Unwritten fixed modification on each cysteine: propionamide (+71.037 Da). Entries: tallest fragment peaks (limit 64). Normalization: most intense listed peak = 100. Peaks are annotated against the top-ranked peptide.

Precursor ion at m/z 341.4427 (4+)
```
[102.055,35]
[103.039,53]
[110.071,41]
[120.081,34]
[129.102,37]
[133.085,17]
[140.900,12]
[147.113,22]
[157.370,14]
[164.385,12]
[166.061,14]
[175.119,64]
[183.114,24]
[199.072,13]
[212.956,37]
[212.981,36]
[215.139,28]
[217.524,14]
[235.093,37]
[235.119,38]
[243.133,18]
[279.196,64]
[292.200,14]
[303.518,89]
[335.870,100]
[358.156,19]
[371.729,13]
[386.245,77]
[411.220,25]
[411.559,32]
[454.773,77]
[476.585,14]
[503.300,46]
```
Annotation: 175.12 is y1 +R; 279.20 is y4^2 +IIR; 386.25 is y6^2 +VD; 454.77 is y7^2 +H; 303.52 is y7^3; 503.30 is y8^2 +P; 335.87 is y8^3; 243.13 is b2 +LE; 358.16 is b3 +D; 215.14 is a2; 235.12 is int PH; 102.06 is E immonium; 110.07 is H immonium
Suggested sequence: LEDPHVDIIRR
Estimated probability: 99%
Explained intensity: 59%; Source protein: Transmembrane protein 43 (TMEM43, A0AAA9S182); Location: 253-263; Measured neutral mass: 1361.742 Da; Order not fixed by the main ion series: L1-E2, V6-D7, I8-R10

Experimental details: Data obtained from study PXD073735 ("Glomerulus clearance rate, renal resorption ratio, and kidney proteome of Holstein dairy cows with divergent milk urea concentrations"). organism=Bos taurus. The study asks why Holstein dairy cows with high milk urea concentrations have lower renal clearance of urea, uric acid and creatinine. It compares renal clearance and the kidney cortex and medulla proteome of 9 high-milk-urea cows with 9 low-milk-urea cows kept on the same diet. The sample: strain: German Holstein; material: kidney cortex and medulla; medium: total mixed ration, 15% crude protein. Digestion of the proteins employed trypsin. Analysis was carried out on Q Exactive HF.